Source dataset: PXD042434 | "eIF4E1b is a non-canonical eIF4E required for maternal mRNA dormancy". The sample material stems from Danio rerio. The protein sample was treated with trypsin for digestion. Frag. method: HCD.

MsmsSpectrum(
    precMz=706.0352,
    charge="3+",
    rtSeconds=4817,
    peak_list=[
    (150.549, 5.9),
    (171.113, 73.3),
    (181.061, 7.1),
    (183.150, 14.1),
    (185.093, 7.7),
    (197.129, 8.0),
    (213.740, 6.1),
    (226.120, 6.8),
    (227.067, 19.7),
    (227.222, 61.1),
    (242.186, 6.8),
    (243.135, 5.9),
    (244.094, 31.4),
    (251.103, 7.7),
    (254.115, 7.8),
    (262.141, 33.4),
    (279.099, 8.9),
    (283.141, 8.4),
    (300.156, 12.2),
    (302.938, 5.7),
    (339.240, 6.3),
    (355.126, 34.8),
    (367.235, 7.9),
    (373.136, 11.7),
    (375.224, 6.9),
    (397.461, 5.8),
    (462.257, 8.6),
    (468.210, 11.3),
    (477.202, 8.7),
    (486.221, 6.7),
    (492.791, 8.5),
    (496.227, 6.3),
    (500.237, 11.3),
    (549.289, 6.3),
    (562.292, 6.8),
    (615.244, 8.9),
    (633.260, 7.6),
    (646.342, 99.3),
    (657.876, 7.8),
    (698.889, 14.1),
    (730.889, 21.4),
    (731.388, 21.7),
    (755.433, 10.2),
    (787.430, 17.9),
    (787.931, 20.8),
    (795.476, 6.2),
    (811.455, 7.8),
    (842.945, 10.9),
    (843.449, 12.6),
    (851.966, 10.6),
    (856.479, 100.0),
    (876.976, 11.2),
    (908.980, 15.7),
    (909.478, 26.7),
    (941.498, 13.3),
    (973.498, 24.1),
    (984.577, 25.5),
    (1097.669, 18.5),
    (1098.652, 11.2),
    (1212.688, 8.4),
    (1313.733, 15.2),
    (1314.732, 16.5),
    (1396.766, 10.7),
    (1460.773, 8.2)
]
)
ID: GIEDQLM[+15.9949]TDIKPIPSSIDK
How sure: very strong, 99%
Modifications: oxidation on M7; Molecular formula: C91H154N22O33S; Share of listed intensity explained: 75%; Backbone bonds with an ion: 14 of 18; Protein match: RNA helicase (ddx61, E7F1G8); Location: 440-458; Taxon: Danio rerio; Residues the ladder does not order: G1-I2, D4-Q5, P12-I13, D18-K19
Peak annotations: 262.141 is y2, 375.224 is y3, 462.257 is y4, 549.289 is y5, 646.342 is y6, 856.479 is y8, 984.577 is y9, 492.791 is y9 2+, 1097.669 is y10, 1212.688 is y11, 1313.733 is y12, 1460.773 is y13, 730.889 is y13 2+, 787.430 is y14 2+, 908.980 is y16 2+, 973.498 is y17 2+, 171.113 is b2, 300.156 is b3, 1396.766 is y13-CH4SO, 698.889 is y13-CH4SO 2+, 755.433 is y14-CH4SO 2+, 842.945 is y15-NH3 2+, 876.976 is y16-CH4SO 2+, 941.498 is y17-CH4SO 2+, 185.093 is PS internal, 242.186 is IK internal, 243.135 is IE internal, 244.094 is DQ internal, 339.240 is IKP internal, 355.126 is EDQ-H2O internal, 373.136 is EDQ internal, 477.202 is LM[+15.9949]TD internal, 486.221 is IEDQ internal, 500.237 is PSSID internal, 731.388 is y13 2+ 13C, 787.931 is y14 2+ 13C, 843.449 is y15-NH3 2+ 13C, 909.478 is y16 2+ 13C, 1314.732 is y12 13C